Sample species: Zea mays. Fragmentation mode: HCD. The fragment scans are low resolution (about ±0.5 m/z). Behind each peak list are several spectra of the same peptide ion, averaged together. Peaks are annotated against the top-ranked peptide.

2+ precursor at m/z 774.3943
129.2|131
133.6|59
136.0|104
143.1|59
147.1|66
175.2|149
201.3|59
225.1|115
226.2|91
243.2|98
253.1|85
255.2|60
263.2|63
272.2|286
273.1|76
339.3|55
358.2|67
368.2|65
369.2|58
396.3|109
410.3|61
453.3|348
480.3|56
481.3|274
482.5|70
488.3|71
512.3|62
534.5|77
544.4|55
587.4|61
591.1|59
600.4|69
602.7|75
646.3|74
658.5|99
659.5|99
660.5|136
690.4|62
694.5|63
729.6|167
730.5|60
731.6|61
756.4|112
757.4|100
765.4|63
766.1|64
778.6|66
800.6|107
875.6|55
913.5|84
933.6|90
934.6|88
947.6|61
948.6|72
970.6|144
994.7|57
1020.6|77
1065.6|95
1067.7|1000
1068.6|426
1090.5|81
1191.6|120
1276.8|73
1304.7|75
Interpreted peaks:
* 175.2 = y1+
* 272.2 = y2+
* 488.3 = y4+
* 587.4 = y5+
* 658.5 = y6+
* 729.6 = y7+
* 800.6 = y8+
* 913.5 = y9+
* 970.6 = y10+
* 1067.7 = y11+
* 534.5 = y11++
* 660.5 = y13++
* 481.3 = b4+
* 1276.8 = b13+
* 255.2 = y2-NH3+
* 201.3 = a2+
* 453.3 = a4+
* 933.6 = a10+
* 482.5 = b4+ M+1
* 1068.6 = y11+ M+1
Leading candidate: IDDHPGLAAAVSEPR
Match confidence: 0.99
Mods: none
Calculated monoisotopic mass: 1546.7740 Da
Intensity explained: 53%
Cleavages seen: 11 of 14